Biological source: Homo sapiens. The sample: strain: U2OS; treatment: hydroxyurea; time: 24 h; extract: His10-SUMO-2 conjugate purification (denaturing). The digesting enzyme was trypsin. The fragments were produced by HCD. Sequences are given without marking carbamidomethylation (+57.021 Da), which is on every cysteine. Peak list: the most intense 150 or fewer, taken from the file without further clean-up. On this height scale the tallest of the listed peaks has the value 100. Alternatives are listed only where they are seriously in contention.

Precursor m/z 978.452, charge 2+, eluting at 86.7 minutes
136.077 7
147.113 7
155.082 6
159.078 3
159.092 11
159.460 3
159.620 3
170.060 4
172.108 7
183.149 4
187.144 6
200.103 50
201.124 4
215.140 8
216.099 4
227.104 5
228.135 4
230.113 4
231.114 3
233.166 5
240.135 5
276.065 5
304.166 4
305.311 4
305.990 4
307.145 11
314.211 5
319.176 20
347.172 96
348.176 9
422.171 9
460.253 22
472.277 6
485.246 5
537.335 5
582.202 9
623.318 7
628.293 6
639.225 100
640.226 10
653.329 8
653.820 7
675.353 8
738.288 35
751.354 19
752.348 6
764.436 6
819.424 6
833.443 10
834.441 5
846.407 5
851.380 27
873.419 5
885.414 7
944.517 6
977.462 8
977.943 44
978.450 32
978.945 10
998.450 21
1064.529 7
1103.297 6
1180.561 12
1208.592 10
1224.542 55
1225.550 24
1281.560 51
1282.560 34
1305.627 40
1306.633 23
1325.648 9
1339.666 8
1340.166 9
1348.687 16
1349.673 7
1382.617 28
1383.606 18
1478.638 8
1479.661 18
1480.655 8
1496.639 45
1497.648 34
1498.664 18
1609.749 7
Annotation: 147.113 [y1+]; 155.082 [GP internal]; 159.078 [TG internal]; 172.108 [a2+]; 200.103 [b2+]; 216.099 [NT internal]; 227.104 [PE internal]; 228.135 [IN internal]; 276.065 [CD internal]; 307.145 [y2+]; 319.176 [a3+]; 347.172 [b3+]; 348.176 [b3+ M+1]; 422.171 [y3+]; 460.253 [b4+]; 582.202 [y4+]; 639.225 [y5+]; 640.226 [y5+ M+1]; 675.353 [b6+]; 738.288 [y6+]; 851.380 [y7+]; 978.450 [precursor++]; 978.945 [precursor++ M+1]; 998.450 [y8+]; 1224.542 [y10+]; 1225.550 [y10+ M+1]; 1281.560 [y11+]; 1282.560 [y11+ M+1]; 1382.617 [y12+]; 1478.638 [y13-H2O+]; 1496.639 [y13+]; 1497.648 [y13+ M+1]; 1609.749 [y14+]
Interpretation: (carb)-GVFINTGPEFLVGCDCK
Est. probability: 99%
Elemental formula: C85H130N22O27S2 | Bonds covered: 14 of 16 | Protein: Histone-lysine N-methyltransferase SETDB1 (SETDB1, Q15047) | Position in protein: 716-732 | Protein's organism: Homo sapiens